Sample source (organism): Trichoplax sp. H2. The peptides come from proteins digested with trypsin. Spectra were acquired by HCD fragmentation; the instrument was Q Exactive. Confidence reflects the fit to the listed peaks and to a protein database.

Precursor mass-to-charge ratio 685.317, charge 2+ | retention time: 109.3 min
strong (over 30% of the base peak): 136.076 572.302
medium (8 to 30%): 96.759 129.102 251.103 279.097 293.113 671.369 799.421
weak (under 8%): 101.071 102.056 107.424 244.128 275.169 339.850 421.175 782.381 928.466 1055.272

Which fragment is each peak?
y(3) +GAK at 275.169, y(6) +PAE at 572.302, y(7) +V at 671.369, y(8) +Q at 799.421, y(9) +E at 928.466, b(2) +YD at 279.097, y(1)-H2O at 129.102, a(2) at 251.103, internal YE at 293.113, imm Q at 101.071, imm E at 102.056, imm Y at 136.076

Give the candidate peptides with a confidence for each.
YDYEQVPAEGAK
Estimated probability: 99%

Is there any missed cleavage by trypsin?
Count: 0.

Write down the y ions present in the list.
y3, y6, y7, y8 and y9.